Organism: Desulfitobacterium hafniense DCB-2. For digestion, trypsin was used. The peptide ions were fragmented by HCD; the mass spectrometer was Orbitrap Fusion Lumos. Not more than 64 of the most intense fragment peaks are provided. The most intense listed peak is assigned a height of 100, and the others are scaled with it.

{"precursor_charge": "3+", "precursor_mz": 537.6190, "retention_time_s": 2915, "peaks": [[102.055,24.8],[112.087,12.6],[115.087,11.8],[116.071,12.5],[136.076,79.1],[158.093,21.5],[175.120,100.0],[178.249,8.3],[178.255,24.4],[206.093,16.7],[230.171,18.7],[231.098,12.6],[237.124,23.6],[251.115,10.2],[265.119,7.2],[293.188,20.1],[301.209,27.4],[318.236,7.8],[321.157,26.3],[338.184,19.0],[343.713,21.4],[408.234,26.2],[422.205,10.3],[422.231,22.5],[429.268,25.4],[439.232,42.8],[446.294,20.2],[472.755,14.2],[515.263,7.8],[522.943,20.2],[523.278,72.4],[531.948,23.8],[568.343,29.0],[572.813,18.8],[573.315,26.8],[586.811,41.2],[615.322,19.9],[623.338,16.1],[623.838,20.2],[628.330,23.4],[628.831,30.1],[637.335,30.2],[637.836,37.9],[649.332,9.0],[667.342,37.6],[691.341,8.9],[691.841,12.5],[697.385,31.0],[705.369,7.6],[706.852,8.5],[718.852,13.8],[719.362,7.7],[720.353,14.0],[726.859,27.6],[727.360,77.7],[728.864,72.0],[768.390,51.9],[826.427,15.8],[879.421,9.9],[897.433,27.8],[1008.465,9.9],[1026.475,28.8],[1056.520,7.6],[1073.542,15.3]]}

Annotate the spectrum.
- 175.120: y1 +R
- 338.184: y2 +Y
- 439.232: y3 +T
- 667.342: y5 +EV
- 768.390: y6 +T
- 897.433: y7 +E
- 1026.475: y8 +E
- 301.209: b1 +[+229.1629]-A
- 429.268: b2 +Q
- 293.188: b3^2 +R
- 422.231: b5^2 +EE
- 472.755: b6^2 +T
- 1073.542: b7 +E
- 586.811: b8^2 +V
- 637.335: b9^2 +T
- 158.093: y1-17
- 321.157: y2-17
- 422.205: y3-17
- 649.332: y5-18
- 879.421: y7-18
- 1008.465: y8-18
- 568.343: b3-17
- 697.385: b4-17
- 826.427: b5-17
- 1056.520: b7-17
- 628.330: b9-18^2
- 231.098: int ET
- 237.124: int TY-28
- 265.119: int TY
- 102.055: imm(E)
- 112.087: imm(R-17)
- 136.076: imm(Y)
- 230.171: whole tag
- 628.831: b9-18^2+i
- 637.836: b9^2+i

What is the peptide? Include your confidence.
[+229.1629]-AQREETEVTYR, 0.99